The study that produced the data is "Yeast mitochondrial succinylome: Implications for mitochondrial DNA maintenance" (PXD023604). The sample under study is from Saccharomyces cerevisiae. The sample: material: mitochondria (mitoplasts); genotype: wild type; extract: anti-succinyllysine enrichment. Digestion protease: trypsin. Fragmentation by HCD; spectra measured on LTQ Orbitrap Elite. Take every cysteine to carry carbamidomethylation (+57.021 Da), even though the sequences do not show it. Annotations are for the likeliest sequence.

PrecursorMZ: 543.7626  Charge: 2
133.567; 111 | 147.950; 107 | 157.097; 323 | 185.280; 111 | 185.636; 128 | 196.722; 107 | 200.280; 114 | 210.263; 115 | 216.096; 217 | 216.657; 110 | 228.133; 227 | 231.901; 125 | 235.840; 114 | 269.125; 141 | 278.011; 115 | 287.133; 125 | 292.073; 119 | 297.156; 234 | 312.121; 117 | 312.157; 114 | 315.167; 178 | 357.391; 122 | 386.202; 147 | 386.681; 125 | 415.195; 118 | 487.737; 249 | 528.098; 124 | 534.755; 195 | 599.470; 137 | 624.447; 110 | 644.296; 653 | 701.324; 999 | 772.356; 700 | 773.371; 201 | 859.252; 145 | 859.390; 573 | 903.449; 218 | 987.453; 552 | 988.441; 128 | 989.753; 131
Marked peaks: 157.097 = b2, 216.096 = internal-GAS, 228.133 = b3, 287.133 = internal-GASA, 297.156 = b4-H2O, 315.167 = b4, 386.202 = b5, 386.681 = y7++, 534.755 = precursor-H2O++, 644.296 = y5, 701.324 = y6, 772.356 = y7, 859.390 = y8, 987.453 = y10
Peptide: VGASAGPEENR
Reliability: 0.99
Formula: C43H71N15O18
Mass error: +0.5 ppm
Intensity explained: 60%
Protein match: Acetyl-CoA hydrolase (ACH1, P32316)
Position in protein: 73-83